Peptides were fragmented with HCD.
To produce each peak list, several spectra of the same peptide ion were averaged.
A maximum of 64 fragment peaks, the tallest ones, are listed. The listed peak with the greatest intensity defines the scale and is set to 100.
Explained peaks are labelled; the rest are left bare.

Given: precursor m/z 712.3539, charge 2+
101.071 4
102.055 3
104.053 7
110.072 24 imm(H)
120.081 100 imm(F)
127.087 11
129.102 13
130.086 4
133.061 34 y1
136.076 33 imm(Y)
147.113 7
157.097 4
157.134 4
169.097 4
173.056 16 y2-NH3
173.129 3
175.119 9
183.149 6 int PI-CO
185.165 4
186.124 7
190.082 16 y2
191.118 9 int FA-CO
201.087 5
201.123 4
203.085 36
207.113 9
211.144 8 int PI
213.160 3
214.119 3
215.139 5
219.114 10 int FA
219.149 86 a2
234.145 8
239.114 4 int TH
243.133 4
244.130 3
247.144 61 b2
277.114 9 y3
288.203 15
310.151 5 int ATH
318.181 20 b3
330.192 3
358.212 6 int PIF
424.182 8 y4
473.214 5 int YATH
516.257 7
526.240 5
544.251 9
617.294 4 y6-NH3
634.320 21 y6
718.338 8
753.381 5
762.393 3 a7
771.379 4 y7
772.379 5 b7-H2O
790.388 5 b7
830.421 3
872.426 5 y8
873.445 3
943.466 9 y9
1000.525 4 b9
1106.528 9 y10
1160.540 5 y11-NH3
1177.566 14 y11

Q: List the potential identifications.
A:
- VFAYATHPIFSGN [confident, 99%]

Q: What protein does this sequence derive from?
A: Ribose-phosphate pyrophosphokinase (prs, P0A717), residues 244 to 256.

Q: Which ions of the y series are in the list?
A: y1, y2, y3, y4, y6, y7, y8, y9, y10 and y11.